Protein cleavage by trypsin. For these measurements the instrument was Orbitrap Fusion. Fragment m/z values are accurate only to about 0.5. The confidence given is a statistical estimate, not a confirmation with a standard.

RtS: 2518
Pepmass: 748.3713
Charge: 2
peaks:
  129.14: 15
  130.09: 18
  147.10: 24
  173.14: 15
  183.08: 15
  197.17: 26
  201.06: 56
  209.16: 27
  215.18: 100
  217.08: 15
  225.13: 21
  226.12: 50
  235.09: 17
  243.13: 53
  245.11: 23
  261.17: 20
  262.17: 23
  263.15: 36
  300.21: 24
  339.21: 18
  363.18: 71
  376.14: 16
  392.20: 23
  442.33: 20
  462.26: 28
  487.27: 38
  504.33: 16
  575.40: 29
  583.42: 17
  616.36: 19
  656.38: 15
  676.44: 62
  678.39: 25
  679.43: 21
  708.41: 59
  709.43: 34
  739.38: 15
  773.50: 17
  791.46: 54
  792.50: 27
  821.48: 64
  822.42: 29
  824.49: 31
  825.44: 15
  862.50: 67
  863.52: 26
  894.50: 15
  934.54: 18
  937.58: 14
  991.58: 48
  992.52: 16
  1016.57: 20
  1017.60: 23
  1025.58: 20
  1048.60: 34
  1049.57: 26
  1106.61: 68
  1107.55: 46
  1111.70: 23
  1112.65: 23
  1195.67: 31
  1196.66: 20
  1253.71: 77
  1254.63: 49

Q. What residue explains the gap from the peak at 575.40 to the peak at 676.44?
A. The residue mass of threonine (T) is 101.05, which matches the gap of 101.04.

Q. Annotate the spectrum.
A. 129.14 [y1-H2O]; 130.09 [y1-NH3]; 147.10 [y1]; 215.18 [a2]; 225.13 [b2-H2O]; 243.13 [b2]; 363.18 [y3]; 462.26 [y4]; 487.27 [b4-H2O]; 575.40 [y5]; 616.36 [b5-H2O]; 676.44 [y6]; 739.38 [parent-H2O^2]; 862.50 [y7]; 863.52 [y7 M+1]; 991.58 [y8]; 992.52 [y8 M+1]; 1016.57 [b8-H2O]; 1106.61 [y9]; 1107.55 [y9 M+1]; 1253.71 [y10]; 1254.63 [y10 M+1]

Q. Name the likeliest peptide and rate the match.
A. ELFDEWTLVSEK - near certain, 99%

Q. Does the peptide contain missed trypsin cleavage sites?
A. Missed cleavages: none.

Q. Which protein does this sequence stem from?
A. Uncharacterized protein (Nmar_0630, A9A397), residues 618 to 629.

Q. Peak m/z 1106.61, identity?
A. mz=1106.61; ion=y9; description=the last 9 residues (DEWTLVSEK), charge 1+

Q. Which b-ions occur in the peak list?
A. b2.